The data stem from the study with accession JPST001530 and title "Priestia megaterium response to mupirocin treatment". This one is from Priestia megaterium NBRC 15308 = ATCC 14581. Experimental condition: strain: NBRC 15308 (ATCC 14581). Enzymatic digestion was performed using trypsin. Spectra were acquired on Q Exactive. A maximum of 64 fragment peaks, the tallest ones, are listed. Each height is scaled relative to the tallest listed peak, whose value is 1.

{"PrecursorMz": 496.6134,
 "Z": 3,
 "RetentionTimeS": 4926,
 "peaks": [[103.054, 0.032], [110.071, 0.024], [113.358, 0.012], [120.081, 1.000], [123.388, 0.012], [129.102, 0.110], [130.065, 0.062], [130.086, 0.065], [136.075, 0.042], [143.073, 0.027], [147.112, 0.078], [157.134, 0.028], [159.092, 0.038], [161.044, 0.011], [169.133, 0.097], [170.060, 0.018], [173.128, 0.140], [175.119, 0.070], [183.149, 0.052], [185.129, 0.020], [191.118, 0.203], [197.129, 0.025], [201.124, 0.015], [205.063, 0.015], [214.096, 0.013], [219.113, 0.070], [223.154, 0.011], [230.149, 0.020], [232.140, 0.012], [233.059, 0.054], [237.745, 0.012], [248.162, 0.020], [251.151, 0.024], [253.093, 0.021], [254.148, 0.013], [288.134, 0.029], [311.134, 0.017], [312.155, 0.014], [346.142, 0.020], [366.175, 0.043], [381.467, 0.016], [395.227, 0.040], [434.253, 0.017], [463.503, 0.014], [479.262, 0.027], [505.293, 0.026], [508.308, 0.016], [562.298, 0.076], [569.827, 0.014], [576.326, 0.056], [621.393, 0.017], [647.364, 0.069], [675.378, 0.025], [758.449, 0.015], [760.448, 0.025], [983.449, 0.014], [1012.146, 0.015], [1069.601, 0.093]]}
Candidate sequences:
#1 FASLPVDHLIFTK (firm)
Modified residues: none | Chemical formula: C72H110N16O18 | Monoisotopic mass: 1486.8184 Da | Cleavages seen: 8 of 12 | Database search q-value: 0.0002 | Protein: Flagellar biosynthesis protein FlhF (flhF, A0A0B6ACD0) | Residues: 300-312 | Protein's organism: Priestia megaterium | Precursor neutral mass: 1486.818 Da | Residues whose order the peaks leave open: F1-A2, S3-L4, P5-D7
Interpreted peaks: 110.071 [immonium H], 120.081 [immonium F], 129.102 [y1-H2O], 130.086 [y1-NH3], 147.112 [y1], 169.133 [int PV-CO], 173.128 [int SL-CO], 191.118 [a2], 197.129 [int PV], 201.124 [int SL], 219.113 [b2], 223.154 [int HL-CO], 230.149 [y2-H2O], 248.162 [y2], 251.151 [int HL], 253.093 [int DH], 288.134 [b3-H2O], 312.155 [int PVD], 366.175 [int DHL], 395.227 [y3], 479.262 [int DHLI], 508.308 [y4], 562.298 [int PVDHL], 621.393 [y5], 675.378 [int PVDHLI], 758.449 [y6], 1069.601 [y9]